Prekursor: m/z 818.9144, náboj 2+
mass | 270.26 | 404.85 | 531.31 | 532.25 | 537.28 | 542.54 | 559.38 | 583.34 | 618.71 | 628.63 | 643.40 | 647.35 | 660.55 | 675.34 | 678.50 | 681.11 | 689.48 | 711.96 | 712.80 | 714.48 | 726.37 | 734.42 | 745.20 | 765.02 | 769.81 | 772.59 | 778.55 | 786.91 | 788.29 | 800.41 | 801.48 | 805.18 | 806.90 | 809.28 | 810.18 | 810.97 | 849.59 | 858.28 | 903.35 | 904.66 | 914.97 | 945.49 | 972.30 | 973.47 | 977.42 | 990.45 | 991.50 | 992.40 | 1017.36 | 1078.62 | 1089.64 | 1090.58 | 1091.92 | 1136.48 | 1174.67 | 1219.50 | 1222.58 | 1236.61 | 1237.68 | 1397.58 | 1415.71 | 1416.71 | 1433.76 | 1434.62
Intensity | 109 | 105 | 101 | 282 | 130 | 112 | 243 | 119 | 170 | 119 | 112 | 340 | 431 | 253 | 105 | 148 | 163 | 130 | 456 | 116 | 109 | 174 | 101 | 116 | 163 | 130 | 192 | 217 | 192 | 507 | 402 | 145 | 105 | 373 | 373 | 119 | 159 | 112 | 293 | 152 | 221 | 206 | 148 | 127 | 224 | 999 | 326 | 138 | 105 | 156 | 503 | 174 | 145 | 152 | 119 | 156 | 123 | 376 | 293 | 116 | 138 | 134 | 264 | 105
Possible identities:
#1 SSLIM(+15.99)VSDQGANTLGK [0.99]
Modifications: oxidation on M5 | Precursor mass error: +0.3 ppm | Share of listed intensity explained: 49% | Backbone bonds with an ion: 10 of 15 | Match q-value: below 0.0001 | Order not fixed by the main ion series: S1-L3, G10-A11, T13-L14, G15-K16
Labelled peaks: 990.45 y10; 1089.64 y11; 660.55 y7; 1236.61 y12; 810.18 parent-H2O²⁺; 647.35 b6; 991.50 y10+i; 903.35 y9; 1237.68 y12+i; 532.25 y5; 1433.76 b14; 675.34 y13²⁺; 977.42 b9; 788.29 y8; 734.42 b7; 1090.58 y11+i; 618.71 y12²⁺; 849.59 b8; 1219.50 b12; 1415.71 b14-H2O; 643.40 y7-NH3; 270.26 b3-H2O; 1017.36 b10-NH3; 1434.62 b14+i

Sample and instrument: Species listed for the study: Bathymodiolus thermophilus and Bathymodiolus azoricus. Sample conditions: material: gill tissue. Peptides were generated by digestion with trypsin. The fragment scans are low resolution (about ±0.5 m/z).